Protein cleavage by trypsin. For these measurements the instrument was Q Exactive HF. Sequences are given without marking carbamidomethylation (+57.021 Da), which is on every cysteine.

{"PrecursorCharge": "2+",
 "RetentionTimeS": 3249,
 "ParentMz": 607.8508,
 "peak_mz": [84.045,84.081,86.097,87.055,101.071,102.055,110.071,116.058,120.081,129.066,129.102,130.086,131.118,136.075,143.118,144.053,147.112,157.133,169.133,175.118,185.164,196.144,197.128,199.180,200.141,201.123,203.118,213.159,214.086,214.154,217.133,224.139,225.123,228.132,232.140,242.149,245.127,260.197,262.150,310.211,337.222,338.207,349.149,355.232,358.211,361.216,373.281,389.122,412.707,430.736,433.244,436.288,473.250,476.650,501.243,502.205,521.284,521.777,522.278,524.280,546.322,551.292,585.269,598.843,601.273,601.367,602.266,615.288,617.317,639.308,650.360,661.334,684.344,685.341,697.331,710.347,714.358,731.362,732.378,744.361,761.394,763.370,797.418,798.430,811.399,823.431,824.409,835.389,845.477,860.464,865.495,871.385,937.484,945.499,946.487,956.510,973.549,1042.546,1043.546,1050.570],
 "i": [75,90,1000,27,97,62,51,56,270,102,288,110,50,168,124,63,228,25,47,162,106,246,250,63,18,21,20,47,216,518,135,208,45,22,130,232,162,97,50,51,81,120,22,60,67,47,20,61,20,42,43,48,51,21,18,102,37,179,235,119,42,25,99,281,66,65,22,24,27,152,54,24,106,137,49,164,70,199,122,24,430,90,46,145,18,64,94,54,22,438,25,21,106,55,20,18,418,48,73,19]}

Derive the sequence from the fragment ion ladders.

Neutral mass 1213.687 Da (precursor m/z 607.8508, 2+).

We read the y series from the C-terminus, starting from water plus a proton (19.018):
y1 147.112: +128.094 = K
y2 260.197: +113.085 = L/I
y3 373.281: +113.084 = L/I
y5 601.367: +228.086 = a gap that may be M + P, or N + N (this step gives no order)
y6 761.394: +160.027 = C(+57.02)
y7 860.464: +99.070 = V
y8 973.549: +113.085 = L/I
Gap between the last y ion and the whole peptide (MH+): 241.15 = a gap that may be L/I + Q (this step gives no order)

The b ions, taken from the N-terminus, build up from a proton (1.007):
b2 242.149: +241.142 = a gap that may be L/I + Q (this step gives no order)
b3 355.232: +113.083 = L/I

That gives <241.142>LVC<228.086>LLK; these steps do not settle the rest. L stands for leucine or isoleucine, which have the same mass.

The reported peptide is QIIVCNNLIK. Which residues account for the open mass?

QI weighs 241.143, for the gap of 241.142.
NN weighs 228.086, for the gap of 228.086.
Total: 1213.685 Da calculated, 1213.687 Da from the precursor.

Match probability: 99%
Annotated peaks: imm(L/I) at 86.097 | a2 at 214.154 | y7 at 860.464 | y6 at 761.394 | y8 at 973.549 | y1-H2O at 129.102 | parent-H2O^2 at 598.843 | b2 at 242.149 | y1 at 147.112 | b2-H2O at 224.139 | b3-NH3 at 338.207 | y1-NH3 at 130.086 | b8-H2O at 937.484 | internal IV-CO at 185.164 | internal CNNL at 502.205 | y2 at 260.197 | a1 at 101.071 | b7-H2O at 824.409 | imm(K-NH3) at 84.081 | b3-H2O at 337.222 | imm(Q-NH3) at 84.045 | y5 at 601.367 | internal CNN at 389.122 | b3 at 355.232 | b4-H2O at 436.288 | internal IV at 213.159 | b2-NH3 at 225.123 | y7^2 at 430.736 | imm(N) at 87.055 | internal NL at 228.132 | y3 at 373.281 | b9-H2O at 1050.570 | internal NL-CO at 200.141